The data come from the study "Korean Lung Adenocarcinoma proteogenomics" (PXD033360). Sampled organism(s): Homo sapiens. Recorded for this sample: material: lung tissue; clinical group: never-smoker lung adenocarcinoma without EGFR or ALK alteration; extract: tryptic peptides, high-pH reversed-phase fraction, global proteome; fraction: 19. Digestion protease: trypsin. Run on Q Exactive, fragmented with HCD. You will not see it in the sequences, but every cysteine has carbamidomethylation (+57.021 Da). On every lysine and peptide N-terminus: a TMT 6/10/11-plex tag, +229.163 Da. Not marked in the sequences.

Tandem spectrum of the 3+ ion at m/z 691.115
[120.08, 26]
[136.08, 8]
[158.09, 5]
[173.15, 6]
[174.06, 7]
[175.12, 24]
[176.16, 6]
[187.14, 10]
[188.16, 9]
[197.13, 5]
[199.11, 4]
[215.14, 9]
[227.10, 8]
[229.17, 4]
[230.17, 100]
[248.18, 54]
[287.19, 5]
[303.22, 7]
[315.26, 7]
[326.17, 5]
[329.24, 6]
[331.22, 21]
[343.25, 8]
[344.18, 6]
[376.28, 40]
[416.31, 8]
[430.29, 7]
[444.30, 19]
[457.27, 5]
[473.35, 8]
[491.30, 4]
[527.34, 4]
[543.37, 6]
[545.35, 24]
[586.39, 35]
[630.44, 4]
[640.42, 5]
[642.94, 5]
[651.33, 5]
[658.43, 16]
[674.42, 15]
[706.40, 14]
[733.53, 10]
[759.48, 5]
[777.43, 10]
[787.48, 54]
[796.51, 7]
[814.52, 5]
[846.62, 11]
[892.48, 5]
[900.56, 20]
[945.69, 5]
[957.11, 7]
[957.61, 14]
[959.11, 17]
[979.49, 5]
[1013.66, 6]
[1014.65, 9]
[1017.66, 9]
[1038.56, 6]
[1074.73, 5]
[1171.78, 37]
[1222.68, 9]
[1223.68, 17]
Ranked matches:
  TITIEIPEVLKK | 99%
Mods: only the fixed ones | Chemical formula: C88[13C]12H174N17[15N]3O25 | Calculated monoisotopic mass: 2070.3273 Da | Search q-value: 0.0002 | Protein match: MSL complex subunit 3 (MSL3, Q8N5Y2) | Position in protein: 171-182 | Protein's organism: Homo sapiens | Precursor neutral mass: 2070.323 Da | Order not shown by the fragments: none
Interpreted peaks:
int IT-CO: 187.14
int IT-H2O: 197.13
int PE-CO: 199.11
int IT: 215.14
int PE: 227.10
tag ion: 230.17
a1: 303.22
int PEV: 326.17
b1: 331.22
int TIE: 344.18
y1: 376.28
a2: 416.31
b2: 444.30
int ITIE: 457.27
y4++: 473.35
b3-H2O: 527.34
b3: 545.35
y6++: 586.39
a4: 630.44
b4-H2O: 640.42
y7++: 642.94
b4: 658.43
y2: 733.53
a5: 759.48
b5: 787.48
int PEVLK: 796.51
y10++: 814.52
y3: 846.62
b6: 900.56
y4: 945.69
y5: 1074.73
y6: 1171.78